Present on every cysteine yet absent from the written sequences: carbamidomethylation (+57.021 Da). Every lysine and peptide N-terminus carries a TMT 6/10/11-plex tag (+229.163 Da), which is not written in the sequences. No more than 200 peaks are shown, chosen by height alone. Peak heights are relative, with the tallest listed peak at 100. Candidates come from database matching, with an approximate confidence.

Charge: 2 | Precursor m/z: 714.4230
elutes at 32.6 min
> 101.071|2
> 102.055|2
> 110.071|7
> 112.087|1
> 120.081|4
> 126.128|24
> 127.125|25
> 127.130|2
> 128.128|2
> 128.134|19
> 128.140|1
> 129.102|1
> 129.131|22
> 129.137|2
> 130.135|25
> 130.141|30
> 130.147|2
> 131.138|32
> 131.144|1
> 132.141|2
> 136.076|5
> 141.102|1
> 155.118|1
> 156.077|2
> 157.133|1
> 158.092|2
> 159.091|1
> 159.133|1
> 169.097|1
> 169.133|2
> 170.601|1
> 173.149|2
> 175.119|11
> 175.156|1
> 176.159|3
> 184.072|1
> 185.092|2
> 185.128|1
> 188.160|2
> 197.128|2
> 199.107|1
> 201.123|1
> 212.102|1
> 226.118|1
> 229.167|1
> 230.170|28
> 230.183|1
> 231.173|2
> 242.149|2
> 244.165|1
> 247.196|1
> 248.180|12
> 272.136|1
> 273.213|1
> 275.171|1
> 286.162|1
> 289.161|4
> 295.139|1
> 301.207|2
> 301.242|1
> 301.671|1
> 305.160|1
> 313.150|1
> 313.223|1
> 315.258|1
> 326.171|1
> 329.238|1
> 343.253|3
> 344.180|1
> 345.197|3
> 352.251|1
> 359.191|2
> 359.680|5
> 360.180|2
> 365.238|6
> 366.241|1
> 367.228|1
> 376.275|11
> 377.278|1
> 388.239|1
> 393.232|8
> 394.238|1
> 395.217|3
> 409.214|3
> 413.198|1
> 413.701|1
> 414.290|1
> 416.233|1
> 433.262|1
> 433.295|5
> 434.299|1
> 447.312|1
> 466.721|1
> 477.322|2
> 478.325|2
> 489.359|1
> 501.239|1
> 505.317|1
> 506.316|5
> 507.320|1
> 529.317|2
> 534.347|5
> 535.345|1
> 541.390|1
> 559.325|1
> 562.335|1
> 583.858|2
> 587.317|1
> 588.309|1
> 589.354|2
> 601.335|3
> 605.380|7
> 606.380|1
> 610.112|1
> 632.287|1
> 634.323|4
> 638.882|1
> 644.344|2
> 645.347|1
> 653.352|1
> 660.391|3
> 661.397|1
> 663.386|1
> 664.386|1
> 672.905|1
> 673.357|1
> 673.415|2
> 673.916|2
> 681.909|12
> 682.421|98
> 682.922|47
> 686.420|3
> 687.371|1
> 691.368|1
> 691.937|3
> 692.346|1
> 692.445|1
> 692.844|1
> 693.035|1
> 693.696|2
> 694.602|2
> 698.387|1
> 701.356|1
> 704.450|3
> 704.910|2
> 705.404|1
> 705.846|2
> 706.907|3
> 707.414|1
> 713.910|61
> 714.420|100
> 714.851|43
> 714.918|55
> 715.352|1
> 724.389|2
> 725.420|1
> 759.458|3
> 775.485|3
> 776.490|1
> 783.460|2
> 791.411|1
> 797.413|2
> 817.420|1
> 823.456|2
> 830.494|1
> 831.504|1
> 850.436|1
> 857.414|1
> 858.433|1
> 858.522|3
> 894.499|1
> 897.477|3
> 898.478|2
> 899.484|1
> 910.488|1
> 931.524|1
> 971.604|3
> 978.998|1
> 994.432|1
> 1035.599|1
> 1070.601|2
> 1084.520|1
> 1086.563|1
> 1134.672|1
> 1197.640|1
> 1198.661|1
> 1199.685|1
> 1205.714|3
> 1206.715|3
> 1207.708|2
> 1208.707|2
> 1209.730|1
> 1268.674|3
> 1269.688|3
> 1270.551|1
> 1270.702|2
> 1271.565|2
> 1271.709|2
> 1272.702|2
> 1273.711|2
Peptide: YLM[Oxidation]AVATGK, probability 0.99
Chemical formula: C59[13C]8H112N12[15N]2O17S
Precursor error: +3.8 ppm
Share of listed intensity explained: 63%
Backbone bonds with an ion: 8 of 8
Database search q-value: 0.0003
Protein match: Methyltransferase domain-containing protein (E8L03_01240, A0ABX6NC21)
Location: 382-390
Precursor neutral mass: 1426.831 Da
Cleavage: one end was not made by the enzyme
Order not fixed by the main ion series: none
Peaks accounted for: precursor²⁺ (714.420), precursor-CH4SO²⁺ (682.421), precursor²⁺ isotope (714.918), precursor-CH4SO²⁺ isotope (682.922), reporter ion (131.138), reporter ion (130.141), cleaved tag (230.170), reporter ion (127.125), reporter ion (130.135), reporter ion (126.128), reporter ion (129.131), reporter ion (128.134), y1 (376.275), b1 (393.232), y4 (605.380), a1 (365.238), b2 (506.316), y2 (433.295), Imm-Y (136.076), y3 (534.347), y6 (775.485), y7-CH4SO (858.522), y5 (704.450), b4-CH4SO (660.391), y8-CH4SO (971.604), b5-CH4SO (759.458), b3-CH4SO (589.354), b5 (823.456), reporter ion (129.137), reporter ion (128.128), b4 (724.389), cleaved tag isotope (231.173), reporter ion (127.130), reporter ion isotope (132.141), reporter ion (130.147), reporter ion (131.144), y8 (1035.599), b3 (653.352), y6 isotope (776.490), b6 (894.499), y1 isotope (377.278), reporter ion (128.140), y4 isotope (606.380), b6-CH4SO (830.494), b4-CH4SO isotope (661.397), b6-CH4SO isotope (831.504), b1 isotope (394.238), b2 isotope (507.320), a1 isotope (366.241), y2 isotope (434.299)

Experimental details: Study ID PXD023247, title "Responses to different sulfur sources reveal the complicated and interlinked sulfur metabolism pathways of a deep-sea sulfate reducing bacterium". This sample is of Oceanidesulfovibrio marinus origin. Sample details: run type: fraction series; strain: CS1; material: cells. The proteins had been digested by trypsin. Mass spectrometer: Q Exactive Plus. Fragmentation method: HCD.